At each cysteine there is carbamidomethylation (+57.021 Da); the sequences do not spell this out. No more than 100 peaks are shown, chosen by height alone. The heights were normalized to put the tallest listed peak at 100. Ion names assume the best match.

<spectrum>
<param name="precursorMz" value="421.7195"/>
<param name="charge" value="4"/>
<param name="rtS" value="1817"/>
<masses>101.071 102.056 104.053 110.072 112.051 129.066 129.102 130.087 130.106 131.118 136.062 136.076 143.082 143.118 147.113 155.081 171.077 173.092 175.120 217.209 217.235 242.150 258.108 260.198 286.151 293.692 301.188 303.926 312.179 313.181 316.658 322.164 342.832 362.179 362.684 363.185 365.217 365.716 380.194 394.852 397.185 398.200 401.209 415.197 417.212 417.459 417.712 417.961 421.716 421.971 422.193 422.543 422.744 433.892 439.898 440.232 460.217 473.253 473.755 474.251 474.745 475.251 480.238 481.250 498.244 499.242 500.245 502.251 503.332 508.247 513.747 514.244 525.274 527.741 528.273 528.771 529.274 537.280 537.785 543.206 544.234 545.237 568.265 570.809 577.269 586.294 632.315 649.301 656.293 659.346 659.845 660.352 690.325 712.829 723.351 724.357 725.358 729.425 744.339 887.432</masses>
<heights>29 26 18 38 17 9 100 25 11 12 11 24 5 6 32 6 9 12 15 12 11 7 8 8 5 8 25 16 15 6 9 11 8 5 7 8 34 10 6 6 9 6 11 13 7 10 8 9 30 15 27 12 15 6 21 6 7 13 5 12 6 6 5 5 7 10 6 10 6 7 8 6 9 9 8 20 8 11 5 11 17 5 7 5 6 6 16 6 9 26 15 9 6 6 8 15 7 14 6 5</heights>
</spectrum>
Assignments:
147.113 y1 +K
260.198 y2 +L
570.809 y9^2
286.151 b2 +RE
415.197 b3 +E
544.234 b4 +E
527.741 b8^2
394.852 b9^3 +Q
656.293 b10^2 +E
712.829 b11^2 +I
129.102 y1-H2O
130.087 y1-NH3
397.185 b3-H2O
417.212 precursor-H2O^4
417.459 precursor-NH3^4
421.716 precursor^4
101.071 imm Q
102.056 imm E
104.053 imm M
110.072 imm H
130.106 y1-H2O isotope
417.712 precursor-NH3^4 isotope
417.961 precursor-NH3^4 2nd isotope
421.971 precursor^4 isotope
545.237 b4 isotope
Peptide candidates: {"REEEMKNHQEILK": 0.99}
Mods: none | Theoretical neutral mass: 1682.8410 Da | Precursor error: +4.7 ppm | Share of listed intensity explained: 37% | Bonds covered: 8 of 12 | Source protein: RING finger protein 214 (Rnf214, Q8BFU3) | Species: Mus musculus | Observed mass: 1682.849 Da

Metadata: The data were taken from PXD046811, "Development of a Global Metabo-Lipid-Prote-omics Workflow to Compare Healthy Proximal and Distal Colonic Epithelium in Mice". The sample analysed here came from Mus musculus. Proteolytic enzyme: trypsin. Instrument = Q Exactive HF-X; fragmentation = HCD.